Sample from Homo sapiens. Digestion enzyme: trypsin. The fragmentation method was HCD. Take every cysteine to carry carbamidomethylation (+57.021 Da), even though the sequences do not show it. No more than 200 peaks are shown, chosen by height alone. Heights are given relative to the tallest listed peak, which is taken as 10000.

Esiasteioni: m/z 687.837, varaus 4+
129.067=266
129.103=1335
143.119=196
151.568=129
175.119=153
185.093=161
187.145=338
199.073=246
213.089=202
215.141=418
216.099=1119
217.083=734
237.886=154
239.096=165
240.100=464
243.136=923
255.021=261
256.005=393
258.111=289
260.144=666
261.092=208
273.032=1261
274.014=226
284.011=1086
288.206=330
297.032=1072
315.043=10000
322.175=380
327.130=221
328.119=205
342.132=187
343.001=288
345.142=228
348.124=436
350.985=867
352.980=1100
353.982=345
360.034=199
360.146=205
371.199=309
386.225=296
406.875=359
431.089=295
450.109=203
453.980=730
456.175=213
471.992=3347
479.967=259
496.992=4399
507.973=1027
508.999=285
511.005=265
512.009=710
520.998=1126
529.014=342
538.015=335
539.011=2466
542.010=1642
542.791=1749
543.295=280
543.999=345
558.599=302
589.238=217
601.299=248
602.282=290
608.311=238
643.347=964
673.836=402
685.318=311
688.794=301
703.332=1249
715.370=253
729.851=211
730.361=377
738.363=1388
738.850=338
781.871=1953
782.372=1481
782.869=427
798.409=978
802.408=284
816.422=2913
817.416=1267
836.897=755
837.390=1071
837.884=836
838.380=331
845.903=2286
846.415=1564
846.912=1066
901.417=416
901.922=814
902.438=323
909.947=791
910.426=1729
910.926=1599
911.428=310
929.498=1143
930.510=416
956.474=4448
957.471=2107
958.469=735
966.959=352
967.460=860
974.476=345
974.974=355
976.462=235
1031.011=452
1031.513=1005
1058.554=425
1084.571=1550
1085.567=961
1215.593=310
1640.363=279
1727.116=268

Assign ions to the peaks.
y1: 175.119
y2: 288.206
y5: 643.347
y5²⁺: 322.175
y6: 730.361
y8: 956.474
y9: 1084.571
y9²⁺: 542.791
y10: 1215.593
y10²⁺: 608.311
y11²⁺: 673.836
y12²⁺: 738.363
y13²⁺: 781.871
y14²⁺: 845.903
y15²⁺: 910.426
y16²⁺: 966.959
b5: 602.282
b6: 703.332
b7: 816.422
b8: 929.498
b9: 1058.554
y12-NH3²⁺: 729.851
y14-H2O²⁺: 836.897
y14-NH3²⁺: 837.390
y15-H2O²⁺: 901.417
y15-NH3²⁺: 901.922
b6-H2O: 685.318
b7-H2O: 798.409
internal TNE-H2O: 327.130
internal EET-H2O: 342.132
internal TNE: 345.142
internal SEM: 348.124
internal EET: 360.146
internal LEQ: 371.199
y9²⁺ iso1: 543.295
y13²⁺ iso1: 782.372
y13²⁺ iso2: 782.869
y15²⁺ iso1: 910.926
y15²⁺ iso2: 911.428
b8 iso1: 930.510
y8 iso1: 957.471
y8 iso2: 958.469
y9 iso1: 1085.567

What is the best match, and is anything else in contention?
{"KTNEETILEQSEMMKPESPEEIR": "99%"}

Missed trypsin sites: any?
Cleavage did not occur after K1; the total is 1.

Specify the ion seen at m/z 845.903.
The m/z 845.903 peak is y14²⁺, meaning the last 14 residues (QSEMMKPESPEEIR), charge 2+.